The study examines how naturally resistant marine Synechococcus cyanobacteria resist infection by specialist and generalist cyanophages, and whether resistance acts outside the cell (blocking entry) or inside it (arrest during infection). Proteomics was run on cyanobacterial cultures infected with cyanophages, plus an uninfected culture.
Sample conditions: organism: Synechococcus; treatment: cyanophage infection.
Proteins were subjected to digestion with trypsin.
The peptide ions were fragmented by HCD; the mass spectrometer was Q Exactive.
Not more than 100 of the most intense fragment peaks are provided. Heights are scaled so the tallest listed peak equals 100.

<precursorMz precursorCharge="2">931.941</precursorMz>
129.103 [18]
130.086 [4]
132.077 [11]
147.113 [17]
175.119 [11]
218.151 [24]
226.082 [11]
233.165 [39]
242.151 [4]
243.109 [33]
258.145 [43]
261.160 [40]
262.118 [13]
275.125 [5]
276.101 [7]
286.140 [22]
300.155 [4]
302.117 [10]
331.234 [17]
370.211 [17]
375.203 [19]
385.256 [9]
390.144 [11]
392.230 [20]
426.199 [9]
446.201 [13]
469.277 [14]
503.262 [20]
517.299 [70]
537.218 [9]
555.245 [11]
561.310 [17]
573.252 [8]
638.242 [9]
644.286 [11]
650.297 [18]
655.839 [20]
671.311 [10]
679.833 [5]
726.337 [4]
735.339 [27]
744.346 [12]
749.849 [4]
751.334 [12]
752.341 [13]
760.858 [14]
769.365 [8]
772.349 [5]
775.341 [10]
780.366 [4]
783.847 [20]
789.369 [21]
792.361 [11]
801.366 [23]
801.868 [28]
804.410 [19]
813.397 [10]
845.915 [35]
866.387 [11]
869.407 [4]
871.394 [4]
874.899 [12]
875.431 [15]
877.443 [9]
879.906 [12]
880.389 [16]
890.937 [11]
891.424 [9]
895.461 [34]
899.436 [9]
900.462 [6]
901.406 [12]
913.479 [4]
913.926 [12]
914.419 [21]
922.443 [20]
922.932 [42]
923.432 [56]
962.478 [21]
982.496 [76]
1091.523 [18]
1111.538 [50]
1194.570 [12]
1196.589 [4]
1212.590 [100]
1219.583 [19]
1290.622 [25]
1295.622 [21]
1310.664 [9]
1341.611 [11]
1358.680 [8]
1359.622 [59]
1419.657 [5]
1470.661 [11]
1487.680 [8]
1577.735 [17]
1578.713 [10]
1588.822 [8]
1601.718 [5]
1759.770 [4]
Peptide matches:
1) D(cam)LGTEAQESAGWGSNRK, weak
2) (cam)-DLGTEAQESAGWGSNRK, weak
Positional isomers that this scan does not fully resolve.
Fragment matches for the first candidate: 129.103 [y1-H2O]; 130.086 [y1-NH3]; 147.113 [y1]; 258.145 [a2]; 286.140 [b2]; 426.199 [b4-H2O]; 555.245 [b5-H2O]; 561.310 [y5]; 573.252 [b5]; 644.286 [b6]; 752.341 [y14-NH3^2+]; 760.858 [y14^2+]; 772.349 [b7]; 780.366 [y15-H2O^2+]; 789.369 [y15^2+]; 804.410 [y7]; 845.915 [y16^2+]; 922.932 [precursor-H2O^2+]; 923.432 [precursor-NH3^2+]; 962.478 [y9]; 1091.523 [y10]; 1219.583 [y11]; 1290.622 [y12]; 1419.657 [y13]; 1577.735 [y15]